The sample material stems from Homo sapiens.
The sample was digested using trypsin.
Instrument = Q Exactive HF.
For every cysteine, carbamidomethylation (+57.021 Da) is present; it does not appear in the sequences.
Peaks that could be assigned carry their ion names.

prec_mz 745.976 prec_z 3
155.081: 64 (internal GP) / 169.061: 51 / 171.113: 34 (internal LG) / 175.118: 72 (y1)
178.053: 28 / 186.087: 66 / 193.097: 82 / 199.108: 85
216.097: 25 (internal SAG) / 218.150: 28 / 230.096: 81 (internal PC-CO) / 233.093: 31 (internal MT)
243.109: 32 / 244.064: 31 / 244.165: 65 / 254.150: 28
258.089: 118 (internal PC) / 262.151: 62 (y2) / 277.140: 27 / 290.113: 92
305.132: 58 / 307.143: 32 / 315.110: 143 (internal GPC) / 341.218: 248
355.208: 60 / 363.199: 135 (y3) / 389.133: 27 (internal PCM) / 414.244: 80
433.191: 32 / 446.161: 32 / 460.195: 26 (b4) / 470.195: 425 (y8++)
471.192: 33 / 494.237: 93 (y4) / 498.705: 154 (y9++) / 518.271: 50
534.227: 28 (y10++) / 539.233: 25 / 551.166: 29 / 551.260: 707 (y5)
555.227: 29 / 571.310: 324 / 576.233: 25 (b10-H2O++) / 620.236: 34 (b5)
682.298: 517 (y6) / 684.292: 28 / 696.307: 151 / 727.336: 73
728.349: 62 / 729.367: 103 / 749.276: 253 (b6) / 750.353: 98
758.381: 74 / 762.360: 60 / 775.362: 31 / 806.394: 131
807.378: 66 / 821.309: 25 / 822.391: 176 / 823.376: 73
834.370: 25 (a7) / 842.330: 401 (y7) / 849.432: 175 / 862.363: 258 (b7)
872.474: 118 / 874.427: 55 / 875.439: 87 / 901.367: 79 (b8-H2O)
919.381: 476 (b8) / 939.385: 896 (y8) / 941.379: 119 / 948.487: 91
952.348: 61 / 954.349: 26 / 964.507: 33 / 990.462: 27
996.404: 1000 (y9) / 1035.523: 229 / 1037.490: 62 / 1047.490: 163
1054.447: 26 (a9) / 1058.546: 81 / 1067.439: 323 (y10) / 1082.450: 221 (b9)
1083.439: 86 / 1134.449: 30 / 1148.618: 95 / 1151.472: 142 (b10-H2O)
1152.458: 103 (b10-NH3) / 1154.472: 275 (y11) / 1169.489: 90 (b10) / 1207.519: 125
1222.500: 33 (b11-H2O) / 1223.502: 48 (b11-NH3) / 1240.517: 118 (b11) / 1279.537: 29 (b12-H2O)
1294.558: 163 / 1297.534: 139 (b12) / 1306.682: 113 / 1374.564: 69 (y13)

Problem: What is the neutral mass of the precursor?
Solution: A neutral mass of 2234.906 Da follows from (m/z − 1.00728) × 3.

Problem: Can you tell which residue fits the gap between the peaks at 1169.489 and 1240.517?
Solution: The interval measures 71.028 and matches alanine (A), residue mass 71.037.

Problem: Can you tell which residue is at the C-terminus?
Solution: R = arginine.

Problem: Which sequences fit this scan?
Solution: KEDSCQ[Deamidated]LGYSAGPCMGMTSR
Confidence: near certain

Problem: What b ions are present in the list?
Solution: b4, b5, b6, b7, b8, b9, b10, b11 and b12.